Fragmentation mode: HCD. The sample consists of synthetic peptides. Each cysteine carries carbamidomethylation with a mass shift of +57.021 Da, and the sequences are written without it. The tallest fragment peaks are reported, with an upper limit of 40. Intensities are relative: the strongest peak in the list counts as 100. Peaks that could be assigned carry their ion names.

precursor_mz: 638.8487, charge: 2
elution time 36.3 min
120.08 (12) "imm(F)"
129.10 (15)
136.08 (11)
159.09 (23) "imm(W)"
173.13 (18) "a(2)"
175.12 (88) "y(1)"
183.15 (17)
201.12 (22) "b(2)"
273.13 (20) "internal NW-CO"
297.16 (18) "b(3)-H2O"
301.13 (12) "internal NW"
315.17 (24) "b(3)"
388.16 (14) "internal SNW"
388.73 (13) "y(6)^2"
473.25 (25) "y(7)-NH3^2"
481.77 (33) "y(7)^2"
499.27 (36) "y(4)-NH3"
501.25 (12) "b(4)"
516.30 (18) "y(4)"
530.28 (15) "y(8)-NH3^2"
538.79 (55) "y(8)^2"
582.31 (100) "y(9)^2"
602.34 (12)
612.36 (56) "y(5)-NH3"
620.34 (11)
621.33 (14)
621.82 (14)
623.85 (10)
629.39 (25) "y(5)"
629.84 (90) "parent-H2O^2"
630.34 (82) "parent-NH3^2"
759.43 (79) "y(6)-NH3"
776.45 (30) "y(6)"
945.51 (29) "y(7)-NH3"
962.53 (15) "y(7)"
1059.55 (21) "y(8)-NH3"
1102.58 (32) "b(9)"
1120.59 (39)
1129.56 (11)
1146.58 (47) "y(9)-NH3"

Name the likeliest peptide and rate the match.
1. ISNWFINARR: 0.99

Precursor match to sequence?
The m/z calculates to 638.8491, so the error is -0.6 ppm.

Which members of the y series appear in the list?
y1, y4, y5, y6, y7, y8 and y9.

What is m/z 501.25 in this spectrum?
Peak at m/z 501.25, assigned b(4): the first 4 residues (ISNW), charge 1+.

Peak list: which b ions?
b2, b3, b4 and b9.